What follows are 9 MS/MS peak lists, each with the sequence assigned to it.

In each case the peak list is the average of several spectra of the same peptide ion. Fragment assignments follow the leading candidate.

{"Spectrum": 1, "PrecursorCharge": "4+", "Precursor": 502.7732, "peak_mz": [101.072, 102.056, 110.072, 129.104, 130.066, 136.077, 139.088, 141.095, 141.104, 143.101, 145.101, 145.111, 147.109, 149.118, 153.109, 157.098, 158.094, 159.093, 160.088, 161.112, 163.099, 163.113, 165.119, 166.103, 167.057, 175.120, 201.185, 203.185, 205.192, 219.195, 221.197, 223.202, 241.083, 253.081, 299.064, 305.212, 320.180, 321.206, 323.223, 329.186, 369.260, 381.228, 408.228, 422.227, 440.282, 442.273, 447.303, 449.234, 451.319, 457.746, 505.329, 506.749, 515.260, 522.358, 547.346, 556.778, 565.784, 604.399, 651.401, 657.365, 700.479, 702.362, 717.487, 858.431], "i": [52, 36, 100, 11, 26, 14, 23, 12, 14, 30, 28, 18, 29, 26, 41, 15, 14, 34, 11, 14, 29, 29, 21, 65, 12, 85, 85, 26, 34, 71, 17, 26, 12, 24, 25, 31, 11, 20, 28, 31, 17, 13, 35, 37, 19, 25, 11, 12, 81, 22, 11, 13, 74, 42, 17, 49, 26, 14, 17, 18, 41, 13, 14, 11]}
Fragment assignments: 101.072 (immonium Q), 102.056 (immonium E), 110.072 (immonium H), 159.093 (immonium W), 305.212 (tag ion), 320.180 (b(3)-H2O++), 329.186 (b(3)++), 381.228 (y(4)-H2O++), 422.227 (b(4)++), 442.273 (b(1)), 449.234 (b(5)-NH3++), 451.319 (y(1)), 457.746 (b(5)++), 505.329 (y(2)-NH3), 506.749 (b(6)-NH3++), 515.260 (b(6)++), 522.358 (y(2)), 556.778 (b(7)-H2O++), 565.784 (b(7)++), 651.401 (y(3)), 657.365 (b(3))
Assignment: [iTRAQ8plex]-HTNWADTVQEAK[iTRAQ8plex] (secure, 99%)

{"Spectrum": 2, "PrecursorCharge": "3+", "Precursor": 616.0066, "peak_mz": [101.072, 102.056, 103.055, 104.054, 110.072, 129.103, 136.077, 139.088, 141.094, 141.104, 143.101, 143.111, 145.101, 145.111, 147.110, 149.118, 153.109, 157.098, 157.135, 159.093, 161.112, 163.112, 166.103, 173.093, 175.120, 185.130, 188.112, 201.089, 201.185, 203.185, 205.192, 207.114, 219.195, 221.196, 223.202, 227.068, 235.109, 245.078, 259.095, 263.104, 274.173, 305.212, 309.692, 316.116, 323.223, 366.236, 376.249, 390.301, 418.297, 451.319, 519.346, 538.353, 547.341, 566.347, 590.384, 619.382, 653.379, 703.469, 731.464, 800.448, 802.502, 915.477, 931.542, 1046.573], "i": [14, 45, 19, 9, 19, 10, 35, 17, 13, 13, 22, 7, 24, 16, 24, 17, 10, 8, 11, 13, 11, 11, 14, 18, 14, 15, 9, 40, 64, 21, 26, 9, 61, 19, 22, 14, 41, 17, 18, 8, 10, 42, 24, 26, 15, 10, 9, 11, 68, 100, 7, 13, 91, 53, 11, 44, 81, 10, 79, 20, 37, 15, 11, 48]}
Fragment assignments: 102.056 (immonium E), 305.212 (tag ion), 316.116 (int(AED)), 390.301 (a(1)), 418.297 (b(1)), 451.319 (y(1)), 519.346 (a(2)), 547.341 (b(2)), 566.347 (y(2)), 590.384 (a(3)), 653.379 (y(3)), 703.469 (a(4)), 731.464 (b(4)), 800.448 (y(4)), 802.502 (b(5)), 915.477 (y(5)), 931.542 (b(6)), 1046.573 (b(7))
Assignment: [iTRAQ8plex]-IEALAEDFSDK[iTRAQ8plex] (secure, 99%)

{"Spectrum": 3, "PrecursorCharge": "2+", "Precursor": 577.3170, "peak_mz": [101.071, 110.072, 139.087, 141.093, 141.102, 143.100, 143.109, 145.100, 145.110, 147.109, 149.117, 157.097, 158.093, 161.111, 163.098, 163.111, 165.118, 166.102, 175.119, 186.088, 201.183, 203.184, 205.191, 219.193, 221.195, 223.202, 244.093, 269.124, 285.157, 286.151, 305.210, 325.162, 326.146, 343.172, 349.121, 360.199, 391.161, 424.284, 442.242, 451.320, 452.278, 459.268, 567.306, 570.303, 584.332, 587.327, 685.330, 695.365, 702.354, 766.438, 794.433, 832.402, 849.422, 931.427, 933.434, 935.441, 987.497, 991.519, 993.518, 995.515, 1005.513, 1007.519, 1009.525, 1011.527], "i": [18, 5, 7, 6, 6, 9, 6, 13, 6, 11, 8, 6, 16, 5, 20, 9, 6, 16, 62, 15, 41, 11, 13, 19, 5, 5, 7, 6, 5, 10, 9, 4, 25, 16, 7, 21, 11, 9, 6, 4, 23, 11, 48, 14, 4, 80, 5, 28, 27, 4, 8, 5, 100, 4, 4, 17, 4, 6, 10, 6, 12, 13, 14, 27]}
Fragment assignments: 101.071 (immonium Q), 157.097 (int(VG)), 158.093 (y(1)-NH3), 175.119 (y(1)), 186.088 (int(GQ)), 244.093 (int(DQ)), 285.157 (int(QVG)), 286.151 (y(2)-NH3), 305.210 (tag ion), 343.172 (y(3)-NH3), 360.199 (y(3)), 424.284 (a(1)), 442.242 (y(4)-NH3), 452.278 (b(1)), 459.268 (y(4)), 567.306 (b(2)), 570.303 (y(5)-NH3), 587.327 (y(5)), 685.330 (y(6)-NH3), 695.365 (b(3)), 702.354 (y(6)), 766.438 (a(4)), 794.433 (b(4))
Assignment: [iTRAQ8plex]-FDQVGQR (secure, 99%)

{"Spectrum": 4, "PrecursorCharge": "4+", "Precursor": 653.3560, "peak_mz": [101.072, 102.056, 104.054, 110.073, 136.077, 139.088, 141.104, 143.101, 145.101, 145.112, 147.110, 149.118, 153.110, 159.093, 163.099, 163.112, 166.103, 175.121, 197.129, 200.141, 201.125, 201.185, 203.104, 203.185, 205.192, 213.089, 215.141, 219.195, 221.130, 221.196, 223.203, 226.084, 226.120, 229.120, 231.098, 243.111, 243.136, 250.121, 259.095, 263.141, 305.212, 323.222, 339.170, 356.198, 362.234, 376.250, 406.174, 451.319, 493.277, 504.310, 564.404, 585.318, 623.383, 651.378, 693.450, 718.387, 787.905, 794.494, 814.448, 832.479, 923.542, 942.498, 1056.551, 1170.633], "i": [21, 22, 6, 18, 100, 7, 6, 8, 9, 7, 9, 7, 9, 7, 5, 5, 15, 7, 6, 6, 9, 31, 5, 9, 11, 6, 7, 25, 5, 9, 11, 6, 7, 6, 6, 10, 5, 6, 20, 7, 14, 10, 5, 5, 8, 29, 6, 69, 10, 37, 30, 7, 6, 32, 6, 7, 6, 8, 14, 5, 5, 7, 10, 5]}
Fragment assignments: 101.072 (immonium Q), 102.056 (immonium E), 136.077 (immonium Y), 203.104 (int(ET-CO)), 213.089 (int(ET-H2O)), 215.141 (int(LE-CO)), 231.098 (int(ET)), 243.111 (int(QN)), 243.136 (int(LE)), 305.212 (tag ion), 356.198 (int(QNL)), 376.250 (b(1)), 406.174 (int(YQN)), 451.319 (y(1)), 504.310 (b(2)), 564.404 (y(2)), 623.383 (a(3)), 651.378 (b(3)), 693.450 (y(3)), 794.494 (y(4)), 814.448 (b(4)), 923.542 (y(5)), 942.498 (b(5)), 1056.551 (b(6))
Assignment: [iTRAQ8plex]-AQFYQNLQNYLETELK[iTRAQ8plex] (secure, 99%)

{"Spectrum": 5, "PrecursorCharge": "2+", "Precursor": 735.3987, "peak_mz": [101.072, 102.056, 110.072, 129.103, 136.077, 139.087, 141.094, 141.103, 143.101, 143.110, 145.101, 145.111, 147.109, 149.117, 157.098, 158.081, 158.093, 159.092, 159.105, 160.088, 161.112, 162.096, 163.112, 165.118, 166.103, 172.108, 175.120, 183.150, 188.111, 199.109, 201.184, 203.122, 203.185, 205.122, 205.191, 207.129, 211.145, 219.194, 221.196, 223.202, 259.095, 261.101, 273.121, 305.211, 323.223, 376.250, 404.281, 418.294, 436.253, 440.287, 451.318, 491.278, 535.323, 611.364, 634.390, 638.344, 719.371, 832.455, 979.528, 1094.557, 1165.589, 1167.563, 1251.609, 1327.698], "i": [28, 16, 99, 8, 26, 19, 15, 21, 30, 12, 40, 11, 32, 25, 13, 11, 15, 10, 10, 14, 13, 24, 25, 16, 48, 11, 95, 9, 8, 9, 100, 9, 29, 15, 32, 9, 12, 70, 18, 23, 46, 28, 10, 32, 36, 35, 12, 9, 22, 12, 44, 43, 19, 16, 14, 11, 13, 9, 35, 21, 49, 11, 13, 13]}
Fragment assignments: 158.093 (y(1)-NH3), 175.120 (y(1)), 273.121 (y(2)-NH3), 305.211 (tag ion), 376.250 (b(1)), 491.278 (b(2)), 638.344 (b(3)), 719.371 (y(7)), 832.455 (y(8)), 979.528 (y(9)), 1094.557 (y(10))
Assignment: [iTRAQ8plex]-ADFLSSVGVDR (secure, 99%)

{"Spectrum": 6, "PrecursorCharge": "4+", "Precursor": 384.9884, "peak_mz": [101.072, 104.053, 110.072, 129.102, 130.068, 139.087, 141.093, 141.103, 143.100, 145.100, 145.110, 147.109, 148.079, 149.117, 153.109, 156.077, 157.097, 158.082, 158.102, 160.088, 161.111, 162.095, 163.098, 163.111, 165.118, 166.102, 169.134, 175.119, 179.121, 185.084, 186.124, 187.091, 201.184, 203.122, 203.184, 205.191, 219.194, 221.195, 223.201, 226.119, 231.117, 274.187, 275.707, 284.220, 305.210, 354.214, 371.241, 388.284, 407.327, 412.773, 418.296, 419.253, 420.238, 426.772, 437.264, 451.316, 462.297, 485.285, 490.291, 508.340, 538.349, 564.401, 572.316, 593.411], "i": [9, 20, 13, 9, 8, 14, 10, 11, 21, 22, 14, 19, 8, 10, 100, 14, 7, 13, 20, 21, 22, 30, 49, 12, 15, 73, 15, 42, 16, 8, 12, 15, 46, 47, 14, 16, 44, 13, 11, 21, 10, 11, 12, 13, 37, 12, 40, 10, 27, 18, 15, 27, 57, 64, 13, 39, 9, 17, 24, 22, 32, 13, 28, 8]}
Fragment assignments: 175.119 (y(1)), 186.124 (y(3)++), 274.187 (y(2)), 305.210 (tag ion), 354.214 (y(3)-NH3), 371.241 (y(3)), 420.238 (b(1)), 426.772 (b(2)++), 485.285 (y(4)), 572.316 (y(5))
Assignment: [iTRAQ8plex]-DK[iTRAQ8plex]LSNPVR (secure, 99%)

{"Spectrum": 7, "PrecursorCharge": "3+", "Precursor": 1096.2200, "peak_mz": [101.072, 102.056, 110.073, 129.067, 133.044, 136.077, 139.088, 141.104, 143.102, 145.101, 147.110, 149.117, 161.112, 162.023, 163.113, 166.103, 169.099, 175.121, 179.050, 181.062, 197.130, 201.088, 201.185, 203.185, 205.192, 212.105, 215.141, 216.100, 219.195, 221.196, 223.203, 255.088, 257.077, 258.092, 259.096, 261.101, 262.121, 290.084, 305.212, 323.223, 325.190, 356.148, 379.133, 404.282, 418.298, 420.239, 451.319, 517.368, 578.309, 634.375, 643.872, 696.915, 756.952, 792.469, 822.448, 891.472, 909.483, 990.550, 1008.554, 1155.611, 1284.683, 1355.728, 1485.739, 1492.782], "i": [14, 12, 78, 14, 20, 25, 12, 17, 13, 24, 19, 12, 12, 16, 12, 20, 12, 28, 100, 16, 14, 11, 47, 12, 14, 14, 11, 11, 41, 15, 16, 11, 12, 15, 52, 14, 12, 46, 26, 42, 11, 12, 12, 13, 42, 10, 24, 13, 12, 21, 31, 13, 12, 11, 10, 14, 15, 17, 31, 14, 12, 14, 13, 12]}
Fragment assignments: 102.056 (immonium E), 110.073 (immonium H), 133.044 (immonium C(cam)), 136.077 (immonium Y), 179.050 (y(1)), 290.084 (y(2)-H2O), 305.212 (tag ion), 379.133 (y(3)), 418.298 (b(1)), 634.375 (b(3)), 822.448 (b(5)), 891.472 (b(6)-H2O), 909.483 (b(6)), 990.550 (b(7)-H2O), 1008.554 (b(7)), 1155.611 (b(8)), 1485.739 (b(11))
Assignment: [iTRAQ8plex]-ITDTSSVFNTDLLYTIELGHGLNVAEC[Carbamidomethyl] (probable, 90%)

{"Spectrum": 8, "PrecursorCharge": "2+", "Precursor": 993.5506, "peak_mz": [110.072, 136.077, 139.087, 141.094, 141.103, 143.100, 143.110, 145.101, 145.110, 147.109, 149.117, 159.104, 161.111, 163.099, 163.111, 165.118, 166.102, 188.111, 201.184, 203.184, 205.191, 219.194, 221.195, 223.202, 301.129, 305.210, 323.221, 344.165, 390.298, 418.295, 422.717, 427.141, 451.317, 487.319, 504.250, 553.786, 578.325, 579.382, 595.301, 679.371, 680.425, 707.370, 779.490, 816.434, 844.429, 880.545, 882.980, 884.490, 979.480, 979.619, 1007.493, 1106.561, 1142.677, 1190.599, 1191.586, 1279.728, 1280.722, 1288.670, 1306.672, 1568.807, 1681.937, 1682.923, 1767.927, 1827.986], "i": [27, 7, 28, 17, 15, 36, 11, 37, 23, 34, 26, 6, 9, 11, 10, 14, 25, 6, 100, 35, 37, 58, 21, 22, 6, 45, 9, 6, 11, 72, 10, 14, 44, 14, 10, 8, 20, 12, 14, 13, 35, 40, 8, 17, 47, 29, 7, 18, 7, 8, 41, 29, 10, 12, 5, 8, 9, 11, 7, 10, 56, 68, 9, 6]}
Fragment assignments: 110.072 (immonium H), 136.077 (immonium Y), 305.210 (tag ion), 390.298 (a(1)), 418.295 (b(1)), 427.141 (int(C[Carbamidomethyl]EH)), 451.317 (y(1)), 504.250 (b(5)++), 553.786 (b(6)++), 578.325 (b(2)), 579.382 (y(2)), 595.301 (b(7)-H2O++), 679.371 (a(3)), 680.425 (y(3)), 707.370 (b(3)), 779.490 (y(4)), 816.434 (a(4)), 844.429 (b(4)), 880.545 (y(5)), 979.619 (y(6)), 1007.493 (b(5)), 1106.561 (b(6)), 1142.677 (y(7)), 1279.728 (y(8)), 1280.722 (y(8) 13C), 1288.670 (b(8)-H2O), 1306.672 (b(8)), 1568.807 (y(10))
Assignment: [iTRAQ8plex]-IC[Carbamidomethyl]EHYVTVTQK[iTRAQ8plex] (secure, 99%)

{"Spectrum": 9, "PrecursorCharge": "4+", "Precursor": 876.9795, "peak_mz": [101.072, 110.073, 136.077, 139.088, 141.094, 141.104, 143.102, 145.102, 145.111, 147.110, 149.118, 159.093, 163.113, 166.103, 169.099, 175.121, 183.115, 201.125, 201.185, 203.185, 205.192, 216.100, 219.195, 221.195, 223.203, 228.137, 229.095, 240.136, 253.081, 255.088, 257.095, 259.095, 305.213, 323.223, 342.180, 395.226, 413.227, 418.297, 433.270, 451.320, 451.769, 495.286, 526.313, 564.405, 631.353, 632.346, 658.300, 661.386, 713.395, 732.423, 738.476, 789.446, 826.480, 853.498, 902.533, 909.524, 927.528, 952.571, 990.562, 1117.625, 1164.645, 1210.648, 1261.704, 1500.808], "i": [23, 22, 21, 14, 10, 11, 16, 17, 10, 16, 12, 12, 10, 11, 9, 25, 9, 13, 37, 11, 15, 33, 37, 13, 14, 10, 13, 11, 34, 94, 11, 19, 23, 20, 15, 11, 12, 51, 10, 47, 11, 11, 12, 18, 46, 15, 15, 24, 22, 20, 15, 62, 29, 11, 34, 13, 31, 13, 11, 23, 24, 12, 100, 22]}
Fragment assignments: 101.072 (immonium Q), 110.073 (immonium H), 175.121 (y(1)), 305.213 (tag ion), 342.180 (int(INN)), 413.227 (y(3)), 418.297 (b(1)), 526.313 (y(4)), 631.353 (y(11)++), 661.386 (b(3)), 732.423 (b(4)), 738.476 (y(6)), 789.446 (b(5)), 853.498 (y(7)), 902.533 (b(6)), 952.571 (y(8)), 1117.625 (b(8)), 1164.645 (y(10)), 1261.704 (y(11))
Assignment: [iTRAQ8plex]-IQDAGLSQISVTNSAINNLPPDVDLVITHR (probable, 90%)

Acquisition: The sample originates from Escherichia coli. Fragmentation used: HCD.